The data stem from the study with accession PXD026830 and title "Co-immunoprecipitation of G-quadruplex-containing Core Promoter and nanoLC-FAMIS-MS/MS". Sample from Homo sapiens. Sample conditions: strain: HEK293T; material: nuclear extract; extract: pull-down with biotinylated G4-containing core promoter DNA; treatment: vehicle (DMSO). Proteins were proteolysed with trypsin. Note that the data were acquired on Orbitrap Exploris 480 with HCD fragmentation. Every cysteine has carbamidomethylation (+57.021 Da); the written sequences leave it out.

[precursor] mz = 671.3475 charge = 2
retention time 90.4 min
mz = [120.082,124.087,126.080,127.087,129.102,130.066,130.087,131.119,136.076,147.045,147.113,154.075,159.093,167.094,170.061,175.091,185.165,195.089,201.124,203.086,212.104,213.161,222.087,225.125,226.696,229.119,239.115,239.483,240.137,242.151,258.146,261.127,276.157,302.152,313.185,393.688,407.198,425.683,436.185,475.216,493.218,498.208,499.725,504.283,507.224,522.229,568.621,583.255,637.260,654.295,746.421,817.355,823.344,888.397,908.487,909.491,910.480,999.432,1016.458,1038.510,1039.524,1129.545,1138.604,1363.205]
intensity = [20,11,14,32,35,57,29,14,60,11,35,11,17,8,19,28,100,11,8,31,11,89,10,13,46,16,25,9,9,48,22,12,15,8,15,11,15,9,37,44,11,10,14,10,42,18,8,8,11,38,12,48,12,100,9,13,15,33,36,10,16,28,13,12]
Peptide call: LVIQAYFACEK - 0.99
Theoretical neutral mass: 1340.6799 Da
Fragment annotation: 888.397 y7, 185.165 a2, 213.161 b2, 136.076 imm(Y), 242.151 internal IQ, 817.355 y6, 507.224 y4, 654.295 y5, 436.185 y3, 1016.458 y8, 129.102 y1-H2O, 147.113 y1, 999.432 y8-NH3, 130.087 y1-NH3, 1129.545 y9, 258.146 y2-H2O, 120.082 imm(F), 276.157 y2, 499.725 y8-H2O^2, 637.260 y5-NH3